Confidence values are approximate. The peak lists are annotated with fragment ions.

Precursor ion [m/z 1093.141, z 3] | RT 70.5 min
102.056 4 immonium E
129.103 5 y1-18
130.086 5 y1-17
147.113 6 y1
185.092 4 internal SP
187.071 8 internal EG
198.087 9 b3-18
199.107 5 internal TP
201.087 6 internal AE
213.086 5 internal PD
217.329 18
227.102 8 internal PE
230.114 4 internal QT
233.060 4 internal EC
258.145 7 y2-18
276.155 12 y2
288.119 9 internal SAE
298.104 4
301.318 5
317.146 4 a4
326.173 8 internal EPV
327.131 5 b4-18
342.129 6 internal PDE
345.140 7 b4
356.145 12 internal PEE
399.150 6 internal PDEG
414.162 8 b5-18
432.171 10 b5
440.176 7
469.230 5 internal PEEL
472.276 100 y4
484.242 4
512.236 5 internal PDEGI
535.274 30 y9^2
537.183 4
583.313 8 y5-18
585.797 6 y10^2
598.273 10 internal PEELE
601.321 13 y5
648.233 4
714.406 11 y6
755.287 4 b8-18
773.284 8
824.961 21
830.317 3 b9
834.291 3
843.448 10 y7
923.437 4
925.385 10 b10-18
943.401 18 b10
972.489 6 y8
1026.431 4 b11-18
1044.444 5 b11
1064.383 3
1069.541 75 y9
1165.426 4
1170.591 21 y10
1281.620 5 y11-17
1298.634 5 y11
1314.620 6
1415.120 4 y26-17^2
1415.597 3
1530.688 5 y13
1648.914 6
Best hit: GSAESPDEGITTTEGEGECEQTPEELEPVEK, probability 0.99
Mods: none; Calculated monoisotopic mass: 3276.3987 Da; Share of listed intensity explained: 83%; Protein: Microtubule-associated protein 1B (Map1b, P14873); Species: Mus musculus; Precursor neutral mass: 3276.401 Da

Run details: The sample under study is from Mus musculus. The sample: strain: C57BL/10J; extract: SDS lysate, MED FASP LysC and trypsin digest. For digestion, trypsin was used. Instrument and fragmentation method: Q Exactive HF, HCD.